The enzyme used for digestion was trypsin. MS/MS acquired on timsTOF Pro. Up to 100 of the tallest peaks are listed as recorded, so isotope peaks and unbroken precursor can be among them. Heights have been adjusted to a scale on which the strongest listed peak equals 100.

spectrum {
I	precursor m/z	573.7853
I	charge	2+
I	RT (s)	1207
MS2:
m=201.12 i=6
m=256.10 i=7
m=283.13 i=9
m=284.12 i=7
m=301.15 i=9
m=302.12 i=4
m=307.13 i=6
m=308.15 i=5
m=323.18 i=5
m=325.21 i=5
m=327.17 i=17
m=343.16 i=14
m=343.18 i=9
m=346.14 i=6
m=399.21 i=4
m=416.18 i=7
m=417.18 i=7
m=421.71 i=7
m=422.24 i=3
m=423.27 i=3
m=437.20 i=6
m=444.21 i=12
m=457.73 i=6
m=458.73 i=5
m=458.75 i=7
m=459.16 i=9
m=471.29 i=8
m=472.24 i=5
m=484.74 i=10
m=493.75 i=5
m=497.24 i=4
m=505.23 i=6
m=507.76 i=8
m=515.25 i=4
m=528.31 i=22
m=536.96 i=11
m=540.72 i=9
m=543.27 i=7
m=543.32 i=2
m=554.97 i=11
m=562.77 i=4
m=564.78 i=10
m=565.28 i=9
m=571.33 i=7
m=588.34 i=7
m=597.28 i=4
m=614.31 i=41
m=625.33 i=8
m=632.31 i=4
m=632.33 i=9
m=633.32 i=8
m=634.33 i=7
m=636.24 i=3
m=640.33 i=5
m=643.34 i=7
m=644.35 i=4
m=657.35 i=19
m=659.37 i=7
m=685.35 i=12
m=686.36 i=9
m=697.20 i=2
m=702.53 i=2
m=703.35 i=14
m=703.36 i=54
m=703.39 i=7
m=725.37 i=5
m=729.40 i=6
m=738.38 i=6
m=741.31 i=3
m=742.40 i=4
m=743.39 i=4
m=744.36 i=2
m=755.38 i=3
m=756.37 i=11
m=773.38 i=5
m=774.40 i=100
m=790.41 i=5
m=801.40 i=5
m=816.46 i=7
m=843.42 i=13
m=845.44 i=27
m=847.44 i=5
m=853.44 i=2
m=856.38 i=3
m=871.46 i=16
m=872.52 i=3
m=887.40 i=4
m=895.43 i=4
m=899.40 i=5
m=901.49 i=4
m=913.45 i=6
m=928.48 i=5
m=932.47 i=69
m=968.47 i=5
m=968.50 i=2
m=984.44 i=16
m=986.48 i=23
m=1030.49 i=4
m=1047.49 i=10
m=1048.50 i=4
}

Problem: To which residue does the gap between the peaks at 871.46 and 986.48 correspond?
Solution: The step is 115.02; aspartate (D) has residue mass 115.03 and matches it.

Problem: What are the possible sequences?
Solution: {"VDSAAAKVEDAA": "99%"}

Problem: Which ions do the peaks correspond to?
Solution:
774.40  y8
932.47  y10
703.36  y7
614.31  y6-H2O
845.44  y9
986.48  b10
871.46  b9
444.21  b5
685.35  y7-H2O
564.78  parent-H2O++
484.74  b10-H2O++
1047.49  y11
686.36  y7-H2O iso1
301.15  internal SAAA
632.33  y6
343.18  y7-H2O++
565.28  parent-H2O++ iso1
625.33  b7-H2O
643.34  b7
457.73  y10-H2O++
493.75  b10++
968.47  b10-H2O
308.15  y6-NH3++
515.25  b6
644.35  b7 iso1
497.24  b6-H2O
1030.49  y11-NH3
1048.50  y11 iso1
742.40  b8
853.44  b9-H2O

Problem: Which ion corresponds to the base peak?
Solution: Assignment for m/z 774.40: y8, i.e. the last 8 residues (AAKVEDAA), charge 1+.